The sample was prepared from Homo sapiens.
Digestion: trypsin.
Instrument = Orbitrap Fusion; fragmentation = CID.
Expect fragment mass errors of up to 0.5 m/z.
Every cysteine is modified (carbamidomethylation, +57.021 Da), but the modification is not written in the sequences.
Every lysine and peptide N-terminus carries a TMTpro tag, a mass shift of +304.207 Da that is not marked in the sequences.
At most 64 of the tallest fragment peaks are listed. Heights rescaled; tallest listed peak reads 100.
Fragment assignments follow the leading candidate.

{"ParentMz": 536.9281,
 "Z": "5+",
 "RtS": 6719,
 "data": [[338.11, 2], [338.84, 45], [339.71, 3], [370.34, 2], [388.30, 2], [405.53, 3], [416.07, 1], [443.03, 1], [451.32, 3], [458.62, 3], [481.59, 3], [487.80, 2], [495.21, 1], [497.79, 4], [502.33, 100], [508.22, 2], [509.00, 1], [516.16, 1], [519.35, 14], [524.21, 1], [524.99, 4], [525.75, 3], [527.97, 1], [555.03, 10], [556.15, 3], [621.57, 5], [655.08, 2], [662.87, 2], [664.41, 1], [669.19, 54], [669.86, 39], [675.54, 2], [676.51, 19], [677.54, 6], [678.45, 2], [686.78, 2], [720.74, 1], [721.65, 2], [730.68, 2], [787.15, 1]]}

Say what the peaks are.
mz,ion
451.32,y1
676.51,y3
338.84,y3^2
555.03,y4^2
621.57,b5^2
669.19,b9^3
677.54,y3 13C

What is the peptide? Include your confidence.
FKMPEMSIKPQK (confidence 98%)

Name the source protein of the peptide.
Neuroblast differentiation-associated protein AHNAK (AHNAK, Q09666), residues 1439 to 1450.

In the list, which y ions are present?
y1, y3 and y4.